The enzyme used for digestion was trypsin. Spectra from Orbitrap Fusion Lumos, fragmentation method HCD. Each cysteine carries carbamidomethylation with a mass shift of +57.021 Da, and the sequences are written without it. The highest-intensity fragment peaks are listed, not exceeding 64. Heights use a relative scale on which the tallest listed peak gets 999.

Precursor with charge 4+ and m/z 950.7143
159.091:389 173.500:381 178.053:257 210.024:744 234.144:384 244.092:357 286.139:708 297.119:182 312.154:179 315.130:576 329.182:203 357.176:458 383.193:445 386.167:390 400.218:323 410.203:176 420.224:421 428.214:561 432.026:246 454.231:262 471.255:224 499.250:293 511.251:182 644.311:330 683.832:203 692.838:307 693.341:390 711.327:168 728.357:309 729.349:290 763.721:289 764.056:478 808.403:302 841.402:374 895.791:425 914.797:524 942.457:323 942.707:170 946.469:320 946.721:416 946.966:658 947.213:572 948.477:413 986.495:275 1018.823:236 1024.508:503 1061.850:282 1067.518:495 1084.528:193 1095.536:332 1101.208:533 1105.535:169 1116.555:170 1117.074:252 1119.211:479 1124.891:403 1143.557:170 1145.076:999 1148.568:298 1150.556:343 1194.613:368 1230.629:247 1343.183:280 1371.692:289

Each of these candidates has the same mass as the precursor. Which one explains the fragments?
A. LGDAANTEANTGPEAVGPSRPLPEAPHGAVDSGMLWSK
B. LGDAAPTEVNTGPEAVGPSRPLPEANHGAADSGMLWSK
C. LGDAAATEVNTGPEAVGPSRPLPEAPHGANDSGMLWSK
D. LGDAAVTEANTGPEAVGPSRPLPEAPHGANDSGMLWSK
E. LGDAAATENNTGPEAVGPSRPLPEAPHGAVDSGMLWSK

It's E: LGDAAATENNTGPEAVGPSRPLPEAPHGAVDSGMLWSK. b and y ions matched to peaks: 25 for A, 8 for B, 14 for C, 9 for D and 29 for E.

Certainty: 99%
Peak identities: y2 (234.144), y3 (420.224), y7 (808.403), y11 (1150.556), y12^2 (644.311), y13^2 (692.838), y14^2 (728.357), y16^2 (841.402), y18^2 (946.469), y19^2 (1024.508), y21^2 (1116.555), y22^2 (1145.076), y22^3 (763.721), y23^2 (1194.613), y26^2 (1343.183), y26^3 (895.791), y27^2 (1371.692), y27^3 (914.797), y28^3 (948.477), y29^3 (986.495), y31^3 (1067.518), y32^3 (1101.208), y33^3 (1124.891), y34^3 (1148.568), b3 (286.139), b4 (357.176), b5 (428.214), b6 (499.250), b8 (729.349), y13-H2O^2 (683.832), b5-H2O (410.203), b8-H2O (711.327), a4 (329.182), a5 (400.218), a6 (471.255), EN internal (244.092), GDAA internal (315.130), PEAVG internal (454.231), imm W (159.091), y13^2+i (693.341), y22^3+i (764.056), y18^2+i (946.966)